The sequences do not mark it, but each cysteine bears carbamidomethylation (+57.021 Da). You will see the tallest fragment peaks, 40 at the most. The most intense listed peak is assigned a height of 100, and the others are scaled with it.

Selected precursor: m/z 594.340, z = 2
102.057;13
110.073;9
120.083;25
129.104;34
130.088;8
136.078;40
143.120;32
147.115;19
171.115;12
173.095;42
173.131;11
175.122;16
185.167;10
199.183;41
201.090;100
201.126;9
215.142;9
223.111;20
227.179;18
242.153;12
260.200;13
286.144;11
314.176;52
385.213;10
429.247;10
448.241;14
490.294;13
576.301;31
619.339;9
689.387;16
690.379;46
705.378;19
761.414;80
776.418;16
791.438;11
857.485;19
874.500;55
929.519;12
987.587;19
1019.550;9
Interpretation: AEILAAETEIK - 99%
Elemental formula: C52H90N12O19 | Matched intensity: 61% | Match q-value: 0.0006 | From protein: ABC transporter ATP-binding protein (CNY62_02695, A0A1D2L7Y9) | Location: 543-553 | Measured neutral mass: 1186.665 Da
Interpreted peaks:
147.115	y1
260.200	y2
490.294	y4
619.339	y5
690.379	y6
761.414	y7
874.500	y8
987.587	y9
201.090	b2
314.176	b3
129.104	y1-18
130.088	y1-17
173.095	a2
199.183	int. IL-28
227.179	int. IL
385.213	int. LAAE
102.057	E immonium

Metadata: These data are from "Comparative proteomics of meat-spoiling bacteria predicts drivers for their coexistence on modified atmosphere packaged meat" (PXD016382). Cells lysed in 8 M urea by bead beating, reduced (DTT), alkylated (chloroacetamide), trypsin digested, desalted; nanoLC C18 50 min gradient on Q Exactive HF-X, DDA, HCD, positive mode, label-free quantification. Sample conditions: material: bacterial cells; medium: meat simulation medium; time: exponential growth phase. Proteolysis was carried out with trypsin. MS2 spectra: HCD, acquired on Q Exactive HF-X.